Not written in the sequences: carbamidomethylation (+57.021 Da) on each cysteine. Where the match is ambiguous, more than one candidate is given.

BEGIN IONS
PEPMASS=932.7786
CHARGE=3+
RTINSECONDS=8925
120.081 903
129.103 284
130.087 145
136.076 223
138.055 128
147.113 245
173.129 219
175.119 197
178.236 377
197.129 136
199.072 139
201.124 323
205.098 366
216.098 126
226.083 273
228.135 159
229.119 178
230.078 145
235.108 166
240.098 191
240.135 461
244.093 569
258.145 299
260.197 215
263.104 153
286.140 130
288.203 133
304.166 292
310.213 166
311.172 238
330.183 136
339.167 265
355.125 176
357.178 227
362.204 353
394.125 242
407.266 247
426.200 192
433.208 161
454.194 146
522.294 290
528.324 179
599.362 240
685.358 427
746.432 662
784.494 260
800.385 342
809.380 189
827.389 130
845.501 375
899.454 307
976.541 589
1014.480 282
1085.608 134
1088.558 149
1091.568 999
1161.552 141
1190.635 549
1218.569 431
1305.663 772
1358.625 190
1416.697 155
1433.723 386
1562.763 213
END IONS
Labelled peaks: 120.08 imm. F | 129.10 y_1-H2O | 130.09 y_1-NH3 | 136.08 imm. Y | 147.11 y_1 | 216.10 a_2 | 226.08 b_2-H2O | 240.14 int SLG-H2O | 244.09 b_2 | 258.15 int SLG | 260.20 y_2 | 339.17 b_3-H2O | 357.18 b_3 | 394.13 int DYD | 407.27 y_3 | 522.29 y_4 | 685.36 y_5 | 800.39 y_6 | 809.38 b_7-H2O | 827.39 b_7 | 899.45 y_7 | 1014.48 y_8 | 1161.55 y_9 | 1218.57 y_10 | 1358.63 y_12-CH4SO
Proposed sequence: ENIQDNISLFSLGM(ox)GFDVDYDFLK
Confidence: 99%
Mods: oxidation on M14; Chemical formula: C126H186N28O42S; Theoretical neutral mass: 2795.3000 Da; Source protein: Inter-alpha-trypsin inhibitor heavy chain H2 (ITIH2, P19823); Residues: 440-463; Protein's organism: Homo sapiens; Order not fixed by the main ion series: E1-N2, Q4-I7, S8-M14

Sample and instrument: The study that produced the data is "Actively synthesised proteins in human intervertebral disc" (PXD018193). The biological source of the sample is Homo sapiens. Sample conditions: material: nucleus pulposus; treatment: ex vivo explant culture with heavy arginine and lysine in hypoxia (1% oxygen); time: 7 days; medium: arginine- and lysine-free alpha-MEM with 10% dialysed FBS, Arg6 and Lys4. Digested with trypsin. Acquisition details: instrument Orbitrap Fusion Lumos, fragmentation HCD.